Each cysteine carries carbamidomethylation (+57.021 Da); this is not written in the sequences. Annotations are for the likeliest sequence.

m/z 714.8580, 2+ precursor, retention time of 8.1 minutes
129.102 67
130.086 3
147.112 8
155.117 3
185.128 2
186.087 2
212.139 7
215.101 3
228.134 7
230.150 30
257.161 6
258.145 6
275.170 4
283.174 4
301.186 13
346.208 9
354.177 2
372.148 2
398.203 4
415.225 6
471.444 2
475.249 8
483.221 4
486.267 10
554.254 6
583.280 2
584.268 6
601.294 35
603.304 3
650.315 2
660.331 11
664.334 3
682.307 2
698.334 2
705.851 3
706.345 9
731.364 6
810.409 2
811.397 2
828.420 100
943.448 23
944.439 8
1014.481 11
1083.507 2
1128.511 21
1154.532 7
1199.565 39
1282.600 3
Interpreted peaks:
129.102	y1-H2O
130.086	y1-NH3
147.112	y1
186.087	internal-AN
212.139	b2-H2O
230.150	b2
257.161	y2-H2O
258.145	y2-NH3
275.170	y2
283.174	b3-H2O
301.186	b3
346.208	y3
354.177	internal-PAGQ
372.148	internal-ANAD
398.203	b4-NH3
415.225	b4
475.249	y4
483.221	internal-PAGQE
486.267	b5
554.254	internal-PAGQEA
583.280	b6-H2O
584.268	b6-NH3
601.294	b6
603.304	y5
660.331	y6
664.334	y13 2+
698.334	b7
705.851	precursor-H2O 2+
706.345	precursor-NH3 2+
731.364	y7
810.409	y8-H2O
811.397	y8-NH3
828.420	y8
943.448	y9
1014.481	y10
1083.507	b11
1128.511	y11
1154.532	b12
1199.565	y12
1282.600	b13
Top candidate: TKANADPAGQEAQK
Probability: 99%
Lower-ranked matches: n/a
Monoisotopic mass: 1427.7005 Da
Precursor mass error: +0.7 ppm
Matched intensity: 94%
Bond coverage: 13 of 13
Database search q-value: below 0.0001
Observed mass: 1427.701 Da

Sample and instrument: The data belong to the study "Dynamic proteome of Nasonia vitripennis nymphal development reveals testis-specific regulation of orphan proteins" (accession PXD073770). The sample was sourced from Nasonia vitripennis. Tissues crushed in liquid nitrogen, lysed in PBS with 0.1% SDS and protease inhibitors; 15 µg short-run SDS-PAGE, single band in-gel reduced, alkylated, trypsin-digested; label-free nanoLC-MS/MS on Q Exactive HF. Protease: trypsin. The instrument was Q Exactive HF.